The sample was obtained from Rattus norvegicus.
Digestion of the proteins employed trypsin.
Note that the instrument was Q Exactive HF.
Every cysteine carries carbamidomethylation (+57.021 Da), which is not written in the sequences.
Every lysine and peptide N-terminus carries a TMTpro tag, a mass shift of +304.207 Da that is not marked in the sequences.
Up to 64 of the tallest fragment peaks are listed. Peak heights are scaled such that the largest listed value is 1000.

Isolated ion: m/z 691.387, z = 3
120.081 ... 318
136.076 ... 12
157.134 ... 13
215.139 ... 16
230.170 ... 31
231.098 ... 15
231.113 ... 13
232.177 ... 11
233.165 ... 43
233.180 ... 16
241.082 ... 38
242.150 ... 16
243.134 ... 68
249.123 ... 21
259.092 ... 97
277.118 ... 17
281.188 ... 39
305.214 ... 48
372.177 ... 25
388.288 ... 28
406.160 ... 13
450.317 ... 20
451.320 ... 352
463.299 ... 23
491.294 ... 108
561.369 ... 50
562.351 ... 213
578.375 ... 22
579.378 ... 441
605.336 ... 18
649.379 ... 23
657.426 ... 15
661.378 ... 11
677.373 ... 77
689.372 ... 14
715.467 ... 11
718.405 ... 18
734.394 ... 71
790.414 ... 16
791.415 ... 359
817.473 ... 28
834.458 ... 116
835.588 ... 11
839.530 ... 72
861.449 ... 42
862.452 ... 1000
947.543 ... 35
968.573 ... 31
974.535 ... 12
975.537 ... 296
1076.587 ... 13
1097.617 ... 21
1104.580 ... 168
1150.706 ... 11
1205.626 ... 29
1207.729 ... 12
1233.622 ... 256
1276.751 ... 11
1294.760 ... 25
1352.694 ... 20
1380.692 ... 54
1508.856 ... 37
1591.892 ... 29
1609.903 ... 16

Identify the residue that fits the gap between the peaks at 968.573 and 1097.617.
With a residue mass of 129.043, glutamate (E) matches the gap of 129.044.

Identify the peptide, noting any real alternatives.
WWGGAIEEFIQK
Confidence: 0.99

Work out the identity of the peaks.
451.320 y(1) | 579.378 y(2) | 839.530 y(4) | 968.573 y(5) | 1097.617 y(6) | 491.294 b(1) | 677.373 b(2) | 734.394 b(3) | 791.415 b(4) | 862.452 b(5) | 975.537 b(6) | 1104.580 b(7) | 1233.622 b(8) | 1380.692 b(9) | 561.369 y(2)-H2O | 562.351 y(2)-NH3 | 463.299 a(1) | 649.379 a(2) | 834.458 a(5) | 947.543 a(6) | 1076.587 a(7) | 1205.626 a(8) | 1352.694 a(9) | 215.139 internal-IE-CO | 231.098 internal-EE-CO | 241.082 internal-EE-H2O | 242.150 internal-IQ | 243.134 internal-IE | 249.123 internal-EF-CO | 259.092 internal-EE | 277.118 internal-EF | 372.177 internal-IEE | 406.160 internal-EEF | 120.081 imm(F) | 305.214 whole tag